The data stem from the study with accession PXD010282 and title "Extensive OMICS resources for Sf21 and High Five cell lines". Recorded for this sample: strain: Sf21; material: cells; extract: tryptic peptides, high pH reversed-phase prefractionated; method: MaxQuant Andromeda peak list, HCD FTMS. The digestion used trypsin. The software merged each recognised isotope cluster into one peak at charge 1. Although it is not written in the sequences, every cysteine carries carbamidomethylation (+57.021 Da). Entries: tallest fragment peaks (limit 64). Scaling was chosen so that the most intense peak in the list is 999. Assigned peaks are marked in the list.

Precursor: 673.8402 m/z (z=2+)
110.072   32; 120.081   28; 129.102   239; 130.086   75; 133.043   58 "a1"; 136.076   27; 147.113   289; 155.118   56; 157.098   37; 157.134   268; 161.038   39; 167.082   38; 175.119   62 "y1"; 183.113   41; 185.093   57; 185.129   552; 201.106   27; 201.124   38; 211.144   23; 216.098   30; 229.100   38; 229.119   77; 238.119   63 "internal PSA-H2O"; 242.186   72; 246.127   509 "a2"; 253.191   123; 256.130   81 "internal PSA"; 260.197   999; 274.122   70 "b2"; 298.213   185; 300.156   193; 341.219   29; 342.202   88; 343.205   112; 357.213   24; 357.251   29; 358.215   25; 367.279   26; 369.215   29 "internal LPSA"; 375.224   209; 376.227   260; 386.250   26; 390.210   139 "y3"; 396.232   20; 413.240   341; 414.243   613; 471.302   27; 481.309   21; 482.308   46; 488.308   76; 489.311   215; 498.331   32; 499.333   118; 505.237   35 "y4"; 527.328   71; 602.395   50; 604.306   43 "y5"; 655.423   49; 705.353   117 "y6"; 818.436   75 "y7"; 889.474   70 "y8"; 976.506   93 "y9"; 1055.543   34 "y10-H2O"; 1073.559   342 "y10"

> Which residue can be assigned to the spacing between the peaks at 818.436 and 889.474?
Gap: 71.038 | Match: alanine (A) | Residue mass: 71.037

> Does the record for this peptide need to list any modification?
None to report.

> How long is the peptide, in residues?
12 residues long.

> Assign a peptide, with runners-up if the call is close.
CLPSALTVDSQR
Confidence in the match: 99%

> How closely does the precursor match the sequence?
The deviation from the calculated m/z of 673.8403 is -0.1 ppm.